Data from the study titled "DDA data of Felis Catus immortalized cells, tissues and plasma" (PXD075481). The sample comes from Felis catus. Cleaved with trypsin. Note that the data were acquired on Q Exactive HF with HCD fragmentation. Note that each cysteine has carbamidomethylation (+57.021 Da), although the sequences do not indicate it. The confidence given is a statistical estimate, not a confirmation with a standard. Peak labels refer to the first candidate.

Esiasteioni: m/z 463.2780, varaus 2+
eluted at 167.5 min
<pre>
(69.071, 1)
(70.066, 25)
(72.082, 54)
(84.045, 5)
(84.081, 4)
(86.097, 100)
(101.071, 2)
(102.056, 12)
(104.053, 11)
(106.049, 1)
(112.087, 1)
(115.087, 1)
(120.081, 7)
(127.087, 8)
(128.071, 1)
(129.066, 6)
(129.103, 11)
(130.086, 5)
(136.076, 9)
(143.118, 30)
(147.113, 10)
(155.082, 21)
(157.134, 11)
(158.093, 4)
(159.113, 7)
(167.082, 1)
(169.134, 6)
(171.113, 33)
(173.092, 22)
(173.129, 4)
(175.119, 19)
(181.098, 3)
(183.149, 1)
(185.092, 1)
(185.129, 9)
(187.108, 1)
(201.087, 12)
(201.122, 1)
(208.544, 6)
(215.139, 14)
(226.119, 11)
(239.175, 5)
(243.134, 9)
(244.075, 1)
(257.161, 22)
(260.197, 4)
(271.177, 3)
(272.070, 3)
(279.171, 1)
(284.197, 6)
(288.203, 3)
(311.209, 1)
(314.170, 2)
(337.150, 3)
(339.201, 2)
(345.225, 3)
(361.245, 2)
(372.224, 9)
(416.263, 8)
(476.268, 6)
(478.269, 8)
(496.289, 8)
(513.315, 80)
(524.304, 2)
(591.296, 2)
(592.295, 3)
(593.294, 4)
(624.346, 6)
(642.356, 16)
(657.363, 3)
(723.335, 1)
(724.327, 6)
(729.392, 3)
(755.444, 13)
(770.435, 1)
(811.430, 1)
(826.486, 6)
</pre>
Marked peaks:
y1+ +R 175.119
y2+ +L 288.203
y4+ +GA 416.263
y5+ +P 513.315
y5++ 257.161
y6+ +E 642.356
y7+ +I 755.444
y8+ +A 826.486
b2+ +VA 171.113
b3+ +I 284.197
y1-NH3+ 158.093
y2-NH3+ 271.177
y5-NH3+ 496.289
y6-H2O+ 624.346
a2+ 143.118
int GA-CO 101.071
int PG-CO 127.087
int GA 129.066
int PG 155.082
int AI-CO 157.134
int AI 185.129
int IE-CO 215.139
int PGA 226.119
int IE 243.134
int AIE 314.170
int PGAL 339.201
P immonium 70.066
V immonium 72.082
E-H2O immonium 84.045
L/I immonium 86.097
E immonium 102.056
R-NH3 immonium 112.087
Best hit: VAIEPGALR
Reliability: very strong, 99%
Next best: none
Modified residues: none
Monoisotopic mass: 924.5393 Da
Matched intensity: 73%
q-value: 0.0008
Organism: Felis catus